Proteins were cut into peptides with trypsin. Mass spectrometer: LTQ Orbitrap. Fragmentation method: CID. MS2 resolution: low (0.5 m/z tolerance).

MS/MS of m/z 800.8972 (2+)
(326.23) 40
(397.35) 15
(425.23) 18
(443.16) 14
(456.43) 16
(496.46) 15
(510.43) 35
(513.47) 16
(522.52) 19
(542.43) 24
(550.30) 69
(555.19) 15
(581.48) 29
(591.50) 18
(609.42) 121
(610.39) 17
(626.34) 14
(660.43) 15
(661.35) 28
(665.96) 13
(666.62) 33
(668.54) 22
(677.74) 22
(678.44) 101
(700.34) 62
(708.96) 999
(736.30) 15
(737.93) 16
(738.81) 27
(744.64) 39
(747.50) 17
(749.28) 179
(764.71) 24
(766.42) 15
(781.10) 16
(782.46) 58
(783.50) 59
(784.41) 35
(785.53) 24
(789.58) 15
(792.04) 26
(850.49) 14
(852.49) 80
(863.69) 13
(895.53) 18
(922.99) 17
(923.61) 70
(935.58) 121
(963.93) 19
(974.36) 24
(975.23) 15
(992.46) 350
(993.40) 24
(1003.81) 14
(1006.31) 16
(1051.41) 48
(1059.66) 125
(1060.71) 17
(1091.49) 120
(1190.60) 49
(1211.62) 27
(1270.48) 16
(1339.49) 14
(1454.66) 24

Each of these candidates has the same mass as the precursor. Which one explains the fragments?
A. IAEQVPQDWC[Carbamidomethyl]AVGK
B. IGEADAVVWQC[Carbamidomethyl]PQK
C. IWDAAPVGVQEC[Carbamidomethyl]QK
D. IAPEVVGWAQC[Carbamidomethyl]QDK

D, i.e. IAPEVVGWAQC[Carbamidomethyl]QDK. Matches (b and y ions) = 6 for A, 4 for B, 3 for C and 20 for D.

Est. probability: 0.99
Peak annotations: 708.96 -> y12(2+) | 992.46 -> y8 | 749.28 -> y6 | 935.58 -> y7 | 609.42 -> b6 | 1091.49 -> y9 | 678.44 -> y5 | 852.49 -> b8 | 923.61 -> b9 | 550.30 -> y4 | 1190.60 -> y10 | 1051.41 -> b10 | 744.64 -> y13(2+) | 510.43 -> b5 | 666.62 -> b7 | 581.48 -> a6 | 661.35 -> y5-17 | 1211.62 -> b11 | 792.04 -> precursor-18(2+) | 974.36 -> y8-18 | 1454.66 -> b13 | 993.40 -> y8 13C | 610.39 -> b6 13C | 975.23 -> y8-18 13C